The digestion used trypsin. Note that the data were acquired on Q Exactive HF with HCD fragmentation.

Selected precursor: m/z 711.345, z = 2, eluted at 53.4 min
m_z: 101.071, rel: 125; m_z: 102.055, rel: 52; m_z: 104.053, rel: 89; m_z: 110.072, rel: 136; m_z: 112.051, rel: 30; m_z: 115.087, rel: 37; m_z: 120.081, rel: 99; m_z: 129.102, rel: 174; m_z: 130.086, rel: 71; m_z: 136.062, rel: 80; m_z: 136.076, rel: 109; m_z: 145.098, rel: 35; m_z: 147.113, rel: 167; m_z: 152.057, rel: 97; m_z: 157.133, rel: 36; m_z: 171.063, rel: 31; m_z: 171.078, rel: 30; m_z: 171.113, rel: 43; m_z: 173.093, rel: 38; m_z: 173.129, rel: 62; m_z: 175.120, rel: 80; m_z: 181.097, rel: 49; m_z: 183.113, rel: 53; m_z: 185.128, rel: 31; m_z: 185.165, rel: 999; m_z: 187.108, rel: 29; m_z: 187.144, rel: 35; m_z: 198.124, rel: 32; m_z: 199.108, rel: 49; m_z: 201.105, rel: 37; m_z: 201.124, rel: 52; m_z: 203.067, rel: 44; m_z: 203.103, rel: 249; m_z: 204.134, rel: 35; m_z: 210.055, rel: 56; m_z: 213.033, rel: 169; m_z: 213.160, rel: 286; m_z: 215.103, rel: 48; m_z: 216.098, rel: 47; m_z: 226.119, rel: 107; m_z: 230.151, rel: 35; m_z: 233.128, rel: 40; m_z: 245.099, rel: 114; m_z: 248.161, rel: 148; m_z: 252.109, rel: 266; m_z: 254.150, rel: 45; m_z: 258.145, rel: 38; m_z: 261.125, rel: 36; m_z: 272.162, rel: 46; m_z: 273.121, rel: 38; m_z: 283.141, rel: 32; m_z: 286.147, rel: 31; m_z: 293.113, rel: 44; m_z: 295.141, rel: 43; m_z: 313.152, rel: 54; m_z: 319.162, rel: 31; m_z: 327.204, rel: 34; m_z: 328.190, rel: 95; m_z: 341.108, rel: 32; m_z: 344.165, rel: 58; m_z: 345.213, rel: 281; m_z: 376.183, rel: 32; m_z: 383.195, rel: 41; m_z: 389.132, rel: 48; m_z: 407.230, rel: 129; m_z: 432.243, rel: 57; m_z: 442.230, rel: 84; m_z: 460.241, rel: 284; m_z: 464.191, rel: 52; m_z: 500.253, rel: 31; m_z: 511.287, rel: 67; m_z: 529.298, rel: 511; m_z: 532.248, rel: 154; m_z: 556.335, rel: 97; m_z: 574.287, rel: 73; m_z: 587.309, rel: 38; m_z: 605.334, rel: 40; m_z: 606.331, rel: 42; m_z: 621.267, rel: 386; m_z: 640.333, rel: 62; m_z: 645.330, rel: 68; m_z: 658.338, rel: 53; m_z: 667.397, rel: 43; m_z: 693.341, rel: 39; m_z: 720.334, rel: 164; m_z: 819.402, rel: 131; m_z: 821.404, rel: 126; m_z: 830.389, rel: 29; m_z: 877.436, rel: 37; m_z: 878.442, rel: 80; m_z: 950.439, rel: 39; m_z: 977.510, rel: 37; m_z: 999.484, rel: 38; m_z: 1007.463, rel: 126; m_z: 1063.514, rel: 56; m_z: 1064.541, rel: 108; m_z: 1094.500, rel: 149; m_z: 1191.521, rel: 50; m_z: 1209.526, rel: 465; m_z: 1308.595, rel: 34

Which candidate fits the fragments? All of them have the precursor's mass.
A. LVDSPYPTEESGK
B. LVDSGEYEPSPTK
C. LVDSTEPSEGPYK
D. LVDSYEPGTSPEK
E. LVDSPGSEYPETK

(B)
Matched b and y ion counts: 8 for A, 14 for B, 8 for C, 8 for D and 8 for E.

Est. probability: 99%
Peaks accounted for: 147.11 y1; 248.16 y2; 345.21 y3; 432.24 y4; 529.30 y5; 658.34 y6; 821.40 y7; 950.44 y8; 1007.46 y9; 1094.50 y10; 1209.53 y11; 1308.60 y12; 213.16 b2; 328.19 b3; 129.10 y1-H2O; 130.09 y1-NH3; 230.15 y2-H2O; 327.20 y3-H2O; 511.29 y5-H2O; 640.33 y6-H2O; 1191.52 y11-H2O; 185.17 a2; 171.11 internal-PT-CO; 181.10 internal-PT-H2O; 187.11 internal-VD-CO; 199.11 internal-PT; 203.07 internal-DS; 215.10 internal-VD; 293.11 internal-EY; 383.20 internal-PSPT; 389.13 internal-DSGE; 102.06 imm(E); 136.08 imm(Y)